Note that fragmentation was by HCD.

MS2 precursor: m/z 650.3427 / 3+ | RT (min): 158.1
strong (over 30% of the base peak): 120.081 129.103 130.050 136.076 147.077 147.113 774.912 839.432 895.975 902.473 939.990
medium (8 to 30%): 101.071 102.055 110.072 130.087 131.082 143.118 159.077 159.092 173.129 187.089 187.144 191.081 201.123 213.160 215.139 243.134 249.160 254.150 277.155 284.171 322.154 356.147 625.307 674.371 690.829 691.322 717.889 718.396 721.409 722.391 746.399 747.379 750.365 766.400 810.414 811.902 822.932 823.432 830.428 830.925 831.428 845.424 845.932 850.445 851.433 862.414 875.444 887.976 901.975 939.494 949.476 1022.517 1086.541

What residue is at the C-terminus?
Glutamine, i.e. Q.

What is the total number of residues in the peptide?
Its length is 17 residues.

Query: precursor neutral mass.
It comes to 1948.006 Da, via (m/z − 1.00728) × 3.

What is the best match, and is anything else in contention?
ASLENSLREVEARYALQ, probability 99%

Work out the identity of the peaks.
839.43 y_14++; 774.91 y_13++; 136.08 imm Y; 895.98 y_15++; 147.08 y_1; 130.05 y_1-NH3; 939.99 y_16++ 13C; 902.47 b_16++ 13C; 850.45 y_7; 131.08 a_2; 831.43 y_14-NH3++ 13C; 766.40 y_13-NH3++; 173.13 SL-CO internal; 939.49 y_16++; 901.98 b_16++; 159.08 b_2; 102.06 imm E; 830.93 y_14-NH3++; 254.15 b_3-H2O; 718.40 y_12++ 13C; 201.12 SL internal; 243.13 y_2-NH3; 830.43 y_14-H2O++; 717.89 y_12++; 101.07 imm Q; 674.37 y_11++

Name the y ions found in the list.
y1, y7, y11, y12, y13, y14, y15 and y16.

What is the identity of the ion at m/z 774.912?
It is y_13++ at m/z 774.912: the last 13 residues (NSLREVEARYALQ), charge 2+.

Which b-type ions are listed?
b2 and b16.

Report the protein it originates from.
Keratin, type I cytoskeletal 18 (KRT18, P05783), residues 318 to 334.